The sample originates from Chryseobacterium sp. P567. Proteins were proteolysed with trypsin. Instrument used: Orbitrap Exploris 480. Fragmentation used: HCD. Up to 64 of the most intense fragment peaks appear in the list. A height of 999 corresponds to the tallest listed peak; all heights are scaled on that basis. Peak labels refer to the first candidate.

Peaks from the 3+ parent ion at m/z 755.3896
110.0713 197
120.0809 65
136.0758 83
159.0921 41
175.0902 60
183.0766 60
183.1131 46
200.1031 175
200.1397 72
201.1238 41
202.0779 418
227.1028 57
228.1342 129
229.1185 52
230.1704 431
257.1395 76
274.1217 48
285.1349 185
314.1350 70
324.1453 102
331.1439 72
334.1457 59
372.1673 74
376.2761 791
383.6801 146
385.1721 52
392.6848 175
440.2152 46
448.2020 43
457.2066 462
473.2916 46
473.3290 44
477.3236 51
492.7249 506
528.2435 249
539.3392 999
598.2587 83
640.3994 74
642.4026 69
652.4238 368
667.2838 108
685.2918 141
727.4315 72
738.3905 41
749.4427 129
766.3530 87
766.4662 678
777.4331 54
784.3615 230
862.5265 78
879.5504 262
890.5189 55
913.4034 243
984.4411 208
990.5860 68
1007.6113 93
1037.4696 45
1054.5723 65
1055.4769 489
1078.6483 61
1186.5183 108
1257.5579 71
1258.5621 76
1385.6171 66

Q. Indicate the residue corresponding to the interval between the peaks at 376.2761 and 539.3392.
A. Spacing 163.0631 -> tyrosine (Y), residue mass 163.0633.

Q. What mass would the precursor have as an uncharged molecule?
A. 2263.147 Da, calculated as (m/z − 1.00728) × 3.

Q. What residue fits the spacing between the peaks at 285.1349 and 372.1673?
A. Gap 87.0324: serine (S), residue mass 87.0320.

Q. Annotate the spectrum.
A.
110.0713 → imm. H
120.0809 → imm. F
136.0758 → imm. Y
200.1031 → AQ internal
200.1397 → LN-CO internal
201.1238 → VE-CO internal
227.1028 → PE internal
228.1342 → LN internal
229.1185 → VE internal
230.1704 → whole tag
257.1395 → a2
274.1217 → AAM internal
285.1349 → b2
314.1350 → SPE internal
331.1439 → MAQ internal
334.1457 → b6-H2O++
372.1673 → b3
376.2761 → y1
383.6801 → b7-H2O++
392.6848 → b7++
448.2020 → b8-H2O++
457.2066 → b8++
492.7249 → b9++
528.2435 → b10++
539.3392 → y2
598.2587 → b5
652.4238 → y3
667.2838 → b6-H2O
685.2918 → b6
749.4427 → y4-NH3
766.3530 → b7-H2O
766.4662 → y4
784.3615 → b7
862.5265 → y5-NH3
879.5504 → y5
913.4034 → b8
984.4411 → b9
990.5860 → y6-NH3
1007.6113 → y6
1037.4696 → b10-H2O
1055.4769 → b10
1078.6483 → y7
1186.5183 → b11
1257.5579 → b12
1258.5621 → b12 iso1
1385.6171 → b13

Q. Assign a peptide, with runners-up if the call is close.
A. HFSPESVEAAMAQLNLYK(tmt)
ID confidence: 0.99

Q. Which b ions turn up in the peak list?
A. b2, b3, b5, b6, b7, b8, b9, b10, b11, b12 and b13.

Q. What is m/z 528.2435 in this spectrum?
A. Ion: b10++. m/z: 528.2435. Corresponds to the first 10 residues (HFSPESVEAA), charge 2+.

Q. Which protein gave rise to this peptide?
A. Acyl-CoA dehydrogenase (EG352_02210, A0A5R9PM26, Chryseobacterium indologenes), residues 516 to 533 (shared; other genes: 1).

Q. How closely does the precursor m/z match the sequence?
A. Computed m/z 755.3909, giving -1.8 ppm error.